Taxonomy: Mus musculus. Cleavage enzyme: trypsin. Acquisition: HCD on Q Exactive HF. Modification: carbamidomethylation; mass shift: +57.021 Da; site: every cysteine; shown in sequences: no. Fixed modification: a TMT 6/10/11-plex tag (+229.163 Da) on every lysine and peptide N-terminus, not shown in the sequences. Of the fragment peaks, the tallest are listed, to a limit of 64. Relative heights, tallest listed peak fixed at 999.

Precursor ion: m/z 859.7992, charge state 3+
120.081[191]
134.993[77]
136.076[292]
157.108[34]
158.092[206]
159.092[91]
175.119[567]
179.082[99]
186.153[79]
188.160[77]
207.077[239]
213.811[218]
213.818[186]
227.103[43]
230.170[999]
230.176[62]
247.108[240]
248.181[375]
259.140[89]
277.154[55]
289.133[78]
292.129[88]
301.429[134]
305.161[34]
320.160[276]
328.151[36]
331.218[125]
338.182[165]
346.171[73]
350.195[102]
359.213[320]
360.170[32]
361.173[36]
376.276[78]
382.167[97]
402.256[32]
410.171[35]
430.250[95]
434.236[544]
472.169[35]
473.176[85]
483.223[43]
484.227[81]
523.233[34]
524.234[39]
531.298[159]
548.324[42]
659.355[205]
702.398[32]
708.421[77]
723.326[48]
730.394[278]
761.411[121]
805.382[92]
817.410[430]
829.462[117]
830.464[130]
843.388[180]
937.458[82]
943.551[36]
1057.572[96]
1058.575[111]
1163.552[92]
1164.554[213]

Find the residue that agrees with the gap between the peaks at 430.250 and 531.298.
That is a gap of 101.048, so it matches threonine (T) (residue mass 101.048).

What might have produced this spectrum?
EATQAVLDKPETLSSDASTR, 99%

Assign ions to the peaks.
157.108 is y1-H2O, 158.092 is y1-NH3, 175.119 is y1, 230.170 is cleaved tag, 259.140 is y2-NH3, 328.151 is PET internal, 331.218 is a1, 346.171 is y3-NH3, 359.213 is b1, 402.256 is a2, 430.250 is b2, 434.236 is y4, 531.298 is b3, 659.355 is b4, 702.398 is a5, 723.326 is y7, 730.394 is b5, 829.462 is b6, 937.458 is y9, 1057.572 is b8, 1058.575 is b8+i, 1163.552 is y11

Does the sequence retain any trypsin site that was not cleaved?
Count: 0.

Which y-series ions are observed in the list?
y1, y4, y7, y9 and y11.